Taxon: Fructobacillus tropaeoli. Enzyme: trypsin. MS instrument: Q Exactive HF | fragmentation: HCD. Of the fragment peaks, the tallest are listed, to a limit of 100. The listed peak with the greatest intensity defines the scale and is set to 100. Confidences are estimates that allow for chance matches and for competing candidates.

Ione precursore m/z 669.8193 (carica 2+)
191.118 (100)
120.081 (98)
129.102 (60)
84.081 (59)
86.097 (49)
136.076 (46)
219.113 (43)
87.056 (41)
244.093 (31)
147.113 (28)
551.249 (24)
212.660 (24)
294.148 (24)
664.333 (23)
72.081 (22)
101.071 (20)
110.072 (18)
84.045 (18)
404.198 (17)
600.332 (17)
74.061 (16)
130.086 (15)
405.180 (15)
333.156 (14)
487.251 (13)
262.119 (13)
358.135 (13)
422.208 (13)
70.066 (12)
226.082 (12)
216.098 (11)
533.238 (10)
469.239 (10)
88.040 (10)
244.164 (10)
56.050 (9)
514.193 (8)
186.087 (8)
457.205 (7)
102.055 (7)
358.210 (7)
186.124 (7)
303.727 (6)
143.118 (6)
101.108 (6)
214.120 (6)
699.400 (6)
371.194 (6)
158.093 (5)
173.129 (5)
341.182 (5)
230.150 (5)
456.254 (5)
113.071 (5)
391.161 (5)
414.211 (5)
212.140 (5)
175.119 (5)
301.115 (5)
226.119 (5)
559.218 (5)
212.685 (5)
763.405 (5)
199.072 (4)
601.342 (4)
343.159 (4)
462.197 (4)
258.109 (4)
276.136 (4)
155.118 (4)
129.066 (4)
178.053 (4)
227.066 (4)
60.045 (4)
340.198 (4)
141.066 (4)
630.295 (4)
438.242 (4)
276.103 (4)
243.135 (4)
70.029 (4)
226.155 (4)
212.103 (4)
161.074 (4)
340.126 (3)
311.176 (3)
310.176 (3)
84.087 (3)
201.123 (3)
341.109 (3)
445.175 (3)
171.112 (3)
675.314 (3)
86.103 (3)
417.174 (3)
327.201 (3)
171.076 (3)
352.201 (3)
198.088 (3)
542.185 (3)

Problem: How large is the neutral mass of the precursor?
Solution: Mass (neutral) 1337.624 Da, computed as (m/z − 1.00728) × 2.

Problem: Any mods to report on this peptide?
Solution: Yes, the peptide carries oxidation on M10.

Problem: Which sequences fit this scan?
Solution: AFNENVIEQM(ox)K
Probability: 0.99

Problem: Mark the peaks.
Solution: 191.118 = a2, 120.081 = Imm-F, 129.102 = y1-18, 84.081 = Imm-K-17, 86.097 = Imm-L/I, 219.113 = b2, 87.056 = Imm-N, 244.093 = internal-NE, 147.113 = y1, 551.249 = y4, 294.148 = y2, 664.333 = y5, 72.081 = Imm-V, 101.071 = Imm-Q, 84.045 = Imm-E-18, 404.198 = y3-18, 600.332 = y5-64, 130.086 = y1-17, 405.180 = y3-17, 333.156 = b3, 487.251 = y4-64, 262.119 = internal-FN, 358.135 = internal-NEN, 422.208 = y3, 226.082 = internal-NE-18, 216.098 = internal-NE-28, 533.238 = y4-18, 457.205 = internal-NENV, 102.055 = Imm-E, 358.210 = y3-64, 186.124 = internal-NV-28, 101.108 = Imm-K, 214.120 = internal-NV, 699.400 = y6-64, 371.194 = internal-IEQ, 230.150 = y2-64, 391.161 = internal-FNE, 559.218 = b5-17, 763.405 = y6, 343.159 = internal-ENV, 462.197 = b4, 258.109 = internal-EQ, 276.136 = y2-18, 276.103 = internal-QM(ox), 243.135 = internal-IE, 340.126 = internal-NEN-18, 445.175 = b4-17, 675.314 = b6, 327.201 = internal-NVI

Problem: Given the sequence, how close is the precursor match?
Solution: m/z calculated: 669.8216. Resulting error: -3.4 ppm.